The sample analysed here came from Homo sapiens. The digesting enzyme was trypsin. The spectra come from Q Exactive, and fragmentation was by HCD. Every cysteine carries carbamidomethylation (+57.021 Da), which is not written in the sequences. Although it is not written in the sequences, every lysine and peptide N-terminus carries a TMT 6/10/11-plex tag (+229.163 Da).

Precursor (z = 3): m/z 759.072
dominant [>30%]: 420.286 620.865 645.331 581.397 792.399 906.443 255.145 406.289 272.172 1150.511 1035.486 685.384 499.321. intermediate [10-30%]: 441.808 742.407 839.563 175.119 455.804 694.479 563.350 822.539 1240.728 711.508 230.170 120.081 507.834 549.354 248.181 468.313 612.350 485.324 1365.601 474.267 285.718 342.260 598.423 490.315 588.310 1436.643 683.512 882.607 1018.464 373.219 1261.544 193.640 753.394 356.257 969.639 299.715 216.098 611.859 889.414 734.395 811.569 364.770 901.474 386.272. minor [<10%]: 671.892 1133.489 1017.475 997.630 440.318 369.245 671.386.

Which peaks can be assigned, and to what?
{"b5^2": 420.286, "b9^2": 620.865, "y6": 645.331, "b3-NH3": 581.397, "y7": 792.399, "y8": 906.443, "y2-NH3": 255.145, "y2": 272.172, "y10": 1150.511, "y9": 1035.486, "b10^2": 685.384, "b7^2": 499.321, "b11^2": 742.407, "b5": 839.563, "y1": 175.119, "b6^2": 455.804, "b4-NH3": 694.479, "b8^2": 563.350, "b5-NH3": 822.539, "b9": 1240.728, "b4": 711.508, "intact tag": 230.170, "imm F": 120.081, "b2-NH3": 468.313, "b9-NH3^2": 612.350, "y12": 1365.601, "y4": 474.267, "b3": 598.423, "b7-H2O^2": 490.315, "y5": 588.310, "y13": 1436.643, "a4": 683.512, "y9-NH3": 1018.464, "y3": 373.219, "y11-NH3": 1261.544, "b1^2": 193.640, "p-NH3^3": 753.394, "b4^2": 356.257, "a7": 969.639, "b3^2": 299.715, "internal SQ": 216.098, "b9-H2O^2": 611.859, "y8-NH3": 889.414, "a5": 811.569, "b14^2": 901.474, "b1": 386.272, "y10-NH3": 1133.489, "y9-H2O": 1017.475, "b7": 997.630}

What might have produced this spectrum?
* RVLLQASQDENFGNTTPR | very high

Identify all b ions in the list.
b1, b3, b4, b5, b6, b7, b8, b9, b10, b11 and b14.

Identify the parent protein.
Nuclear pore complex protein Nup107 (NUP107, P57740), residues 31 to 48.

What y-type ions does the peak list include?
y1, y2, y3, y4, y5, y6, y7, y8, y9, y10, y12 and y13.